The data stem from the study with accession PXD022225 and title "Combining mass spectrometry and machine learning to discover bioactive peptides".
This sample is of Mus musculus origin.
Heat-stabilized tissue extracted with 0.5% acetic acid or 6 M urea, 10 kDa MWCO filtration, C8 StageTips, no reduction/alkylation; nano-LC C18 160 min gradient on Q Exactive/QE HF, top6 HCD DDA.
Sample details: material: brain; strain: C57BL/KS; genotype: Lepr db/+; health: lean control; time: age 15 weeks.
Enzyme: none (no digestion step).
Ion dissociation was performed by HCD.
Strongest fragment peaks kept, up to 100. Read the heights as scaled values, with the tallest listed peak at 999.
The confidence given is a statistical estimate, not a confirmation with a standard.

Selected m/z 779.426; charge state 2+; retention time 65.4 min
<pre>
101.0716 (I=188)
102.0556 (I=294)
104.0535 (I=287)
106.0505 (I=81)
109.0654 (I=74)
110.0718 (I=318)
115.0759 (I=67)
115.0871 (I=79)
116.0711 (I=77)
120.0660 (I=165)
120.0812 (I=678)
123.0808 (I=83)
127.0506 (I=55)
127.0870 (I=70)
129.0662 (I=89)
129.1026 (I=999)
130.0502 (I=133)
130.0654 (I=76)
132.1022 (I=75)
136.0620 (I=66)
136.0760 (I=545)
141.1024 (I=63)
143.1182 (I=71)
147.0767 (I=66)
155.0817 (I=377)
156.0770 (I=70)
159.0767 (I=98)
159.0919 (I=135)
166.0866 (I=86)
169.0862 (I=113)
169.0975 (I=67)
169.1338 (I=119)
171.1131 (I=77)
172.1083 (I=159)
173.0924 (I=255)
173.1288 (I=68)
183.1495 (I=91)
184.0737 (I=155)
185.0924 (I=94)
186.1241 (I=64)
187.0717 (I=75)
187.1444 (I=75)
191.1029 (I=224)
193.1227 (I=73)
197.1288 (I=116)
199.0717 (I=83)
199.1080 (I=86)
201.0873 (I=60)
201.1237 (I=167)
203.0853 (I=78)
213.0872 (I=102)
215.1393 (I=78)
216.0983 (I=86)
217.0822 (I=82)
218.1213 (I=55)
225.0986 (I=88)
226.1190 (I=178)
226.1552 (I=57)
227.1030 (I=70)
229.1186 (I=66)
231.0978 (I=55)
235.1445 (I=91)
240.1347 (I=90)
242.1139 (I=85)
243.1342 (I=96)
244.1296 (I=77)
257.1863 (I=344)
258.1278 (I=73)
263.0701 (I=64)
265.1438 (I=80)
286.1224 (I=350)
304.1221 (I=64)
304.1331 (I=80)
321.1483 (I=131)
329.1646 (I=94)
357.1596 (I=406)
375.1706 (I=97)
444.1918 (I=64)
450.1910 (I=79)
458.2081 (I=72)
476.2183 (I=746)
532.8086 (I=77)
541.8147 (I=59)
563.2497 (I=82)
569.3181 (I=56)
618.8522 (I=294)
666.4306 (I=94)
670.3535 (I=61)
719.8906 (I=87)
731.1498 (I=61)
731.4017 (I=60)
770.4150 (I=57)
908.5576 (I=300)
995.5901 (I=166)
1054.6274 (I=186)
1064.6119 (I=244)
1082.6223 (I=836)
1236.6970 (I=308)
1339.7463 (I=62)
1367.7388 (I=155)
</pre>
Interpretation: VPLRSILESSPGMAT (high)
Mods: none | Elemental formula: C67H116N18O22S | Calculated monoisotopic mass: 1556.8232 Da | Explained intensity: 41% | Bond coverage: 8 of 14 | From protein: Calcitonin (Calca, P70160) | Protein's organism: Mus musculus | Precursor neutral mass: 1556.837 Da
Ions assigned: 102.0556 is y1-H2O; 104.0535 is immonium M; 120.0660 is y1; 169.1338 is a2; 173.0924 is y2-H2O; 191.1029 is y2; 197.1288 is b2; 242.1139 is int. SPG; 286.1224 is int. PGM; 304.1331 is y3-H2O; 357.1596 is int. PGMA; 458.2081 is y5-H2O; 476.2183 is y5; 532.8086 is b10-H2O++; 541.8147 is b10++; 563.2497 is y6; 618.8522 is b12++; 666.4306 is b6; 719.8906 is b14++; 770.4150 is precursor-H2O++; 908.5576 is b8; 995.5901 is b9; 1054.6274 is a10; 1064.6119 is b10-H2O; 1082.6223 is b10; 1236.6970 is b12; 1339.7463 is a13; 1367.7388 is b13